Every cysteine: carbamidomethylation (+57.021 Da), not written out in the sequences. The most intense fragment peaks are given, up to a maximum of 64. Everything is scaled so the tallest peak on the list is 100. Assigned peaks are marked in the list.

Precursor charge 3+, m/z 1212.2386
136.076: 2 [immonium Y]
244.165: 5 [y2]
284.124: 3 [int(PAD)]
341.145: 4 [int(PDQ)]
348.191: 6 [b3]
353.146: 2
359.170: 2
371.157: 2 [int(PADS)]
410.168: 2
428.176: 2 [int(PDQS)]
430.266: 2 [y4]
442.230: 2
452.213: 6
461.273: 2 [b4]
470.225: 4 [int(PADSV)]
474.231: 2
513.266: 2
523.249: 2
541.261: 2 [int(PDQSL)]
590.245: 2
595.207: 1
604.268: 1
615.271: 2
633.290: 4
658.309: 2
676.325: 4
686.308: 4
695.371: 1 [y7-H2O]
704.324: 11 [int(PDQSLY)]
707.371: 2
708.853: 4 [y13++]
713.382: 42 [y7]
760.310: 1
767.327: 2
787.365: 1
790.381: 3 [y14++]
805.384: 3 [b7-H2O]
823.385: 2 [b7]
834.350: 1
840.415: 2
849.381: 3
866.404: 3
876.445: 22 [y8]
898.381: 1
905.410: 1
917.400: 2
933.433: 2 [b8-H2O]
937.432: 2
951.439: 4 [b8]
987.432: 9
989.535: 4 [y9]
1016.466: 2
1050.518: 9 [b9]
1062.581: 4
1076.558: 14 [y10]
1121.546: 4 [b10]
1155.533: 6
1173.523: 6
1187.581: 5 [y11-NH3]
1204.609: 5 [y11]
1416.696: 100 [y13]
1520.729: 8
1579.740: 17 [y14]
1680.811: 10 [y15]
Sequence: AIYLSGW[Dioxidation]QVAGDNNSAFQTYPDQSLYPADSVPK
Probability correct: 85%
Not ruled out: other, 15%
Formula: C163H236N40O55
Calculated monoisotopic mass: 3633.6900 Da
Explained intensity: 76%
Backbone bonds with an ion: 16 of 32
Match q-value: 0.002
Measured neutral mass: 3633.694 Da
Order not shown by the fragments: A1-Y3, S5-W7, G11-Q18, P21-D22, P27-D29, S30-V31, P32-K33

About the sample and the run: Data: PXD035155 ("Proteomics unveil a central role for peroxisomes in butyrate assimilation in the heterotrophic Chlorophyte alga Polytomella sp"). Derived from Polytomella sp. SAG 198.80. Experimental condition: strain: SAG 198.80; material: cells; medium: HBP medium with butyrate (1 gC/L); time: exponential growth phase. Digestion of the proteins employed trypsin. The measurements were made on Q Exactive HF.